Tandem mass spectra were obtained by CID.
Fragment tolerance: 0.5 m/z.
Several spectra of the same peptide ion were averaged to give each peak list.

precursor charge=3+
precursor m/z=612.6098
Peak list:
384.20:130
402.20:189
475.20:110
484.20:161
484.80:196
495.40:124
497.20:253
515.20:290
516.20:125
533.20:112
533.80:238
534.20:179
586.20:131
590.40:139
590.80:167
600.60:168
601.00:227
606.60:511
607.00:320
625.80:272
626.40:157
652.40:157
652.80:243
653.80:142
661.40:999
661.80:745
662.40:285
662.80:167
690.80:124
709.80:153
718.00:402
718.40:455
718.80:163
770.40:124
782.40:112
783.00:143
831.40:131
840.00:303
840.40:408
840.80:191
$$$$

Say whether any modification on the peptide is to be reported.
Yes: acetylation on the N-terminus and carbamidomethylation on C16.

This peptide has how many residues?
The peptide is 17 residues long.

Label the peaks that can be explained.
y(4) (495.40), y(9)++ (484.20), y(12)++ (625.80), y(13)++ (661.40), y(14)++ (718.00), y(15)++ (782.40), y(16)++ (840.00), b(3) (402.20), b(4) (515.20), b(5) (586.20), b(7) (770.40), b(3)-H2O (384.20), b(4)-H2O (497.20), y(11)++ or b(11)-H2O++ (590.40), p-H2O+++ (606.60), b(4) iso1 (516.20)

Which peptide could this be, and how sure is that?
[Acetyl]-DDEIAALVVDNGSGMC[Carbamidomethyl]K (confidence 99%)

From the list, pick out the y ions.
y4, y9, y12, y13, y14, y15 and y16.